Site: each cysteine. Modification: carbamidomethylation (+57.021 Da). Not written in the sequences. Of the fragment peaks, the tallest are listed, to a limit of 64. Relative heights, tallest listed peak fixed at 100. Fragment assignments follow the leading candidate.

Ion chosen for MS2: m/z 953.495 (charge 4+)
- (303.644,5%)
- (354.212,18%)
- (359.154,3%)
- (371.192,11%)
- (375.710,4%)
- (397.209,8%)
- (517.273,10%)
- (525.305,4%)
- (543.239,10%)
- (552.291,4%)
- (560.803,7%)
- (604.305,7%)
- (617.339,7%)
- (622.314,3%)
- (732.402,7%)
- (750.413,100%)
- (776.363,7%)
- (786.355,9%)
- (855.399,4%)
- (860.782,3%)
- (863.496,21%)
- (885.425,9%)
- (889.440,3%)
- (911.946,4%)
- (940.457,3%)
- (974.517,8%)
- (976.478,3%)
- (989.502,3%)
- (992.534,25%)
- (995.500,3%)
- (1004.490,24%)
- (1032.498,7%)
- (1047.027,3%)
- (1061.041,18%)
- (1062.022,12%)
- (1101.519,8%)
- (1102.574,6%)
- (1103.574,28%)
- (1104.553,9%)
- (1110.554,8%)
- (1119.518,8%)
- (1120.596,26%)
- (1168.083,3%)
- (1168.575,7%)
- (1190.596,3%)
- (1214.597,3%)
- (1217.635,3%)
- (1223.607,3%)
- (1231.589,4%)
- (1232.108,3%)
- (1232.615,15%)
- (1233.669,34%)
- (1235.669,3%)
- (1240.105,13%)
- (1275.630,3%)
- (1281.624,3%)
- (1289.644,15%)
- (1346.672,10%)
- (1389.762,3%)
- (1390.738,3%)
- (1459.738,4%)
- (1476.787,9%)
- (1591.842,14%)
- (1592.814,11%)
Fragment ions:
397.209  y3
525.305  y4
750.413  y6
375.710  y6 2+
863.496  y7
992.534  y8
1120.596  y9
560.803  y9 2+
1233.669  y10
617.339  y10 2+
1389.762  y12
1476.787  y13
1591.842  y14
786.355  b8
885.425  b9
1032.498  b10
1119.518  b11
1232.615  b12
855.399  b16 2+
911.946  b17 2+
940.457  b18 2+
1004.490  b19 2+
1061.041  b20 2+
1110.554  b21 2+
1168.083  b22 2+
1240.105  b24 2+
1289.644  b25 2+
732.402  y6-H2O
974.517  y8-H2O
1102.574  y9-H2O
1103.574  y9-NH3
552.291  y9-NH3 2+
1101.519  b11-H2O
1214.597  b12-H2O
995.500  b19-H2O 2+
1231.589  b24-NH3 2+
354.212  int. PQK
359.154  int. TAAD
371.192  int. IQE
517.273  int. PQKY
543.239  int. PSTAAD
604.305  int. PQKYS
1168.575  b22 2+ isotope
Call: KDPSTAADVFSLPHDQLGQLVDSGVIQEIPQKYSK (99%)
Chemical formula: C169H268N44O56 | Calculated mass: 3809.9476 Da | Intensity explained: 84% | From protein: Maltose/maltodextrin ABC transporter, sugar-binding protein MalX (malX, Q8DT28) | Taxon: Streptococcus mutans | Order not fixed by the main ion series: K1-D8, P13-Q16, P30-Q31, Y33-K35

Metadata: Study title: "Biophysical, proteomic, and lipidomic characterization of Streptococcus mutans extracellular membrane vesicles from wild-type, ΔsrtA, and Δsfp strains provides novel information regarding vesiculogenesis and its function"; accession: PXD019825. Source organism: Streptococcus mutans serotype C. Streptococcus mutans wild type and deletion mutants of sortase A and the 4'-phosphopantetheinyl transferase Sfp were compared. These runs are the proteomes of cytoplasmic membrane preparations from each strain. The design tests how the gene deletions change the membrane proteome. Recorded for this sample: material: cytoplasmic membrane; medium: Terleckyj defined medium; genotype: sfp deletion. The protease here was trypsin. These spectra were measured on Q Exactive HF.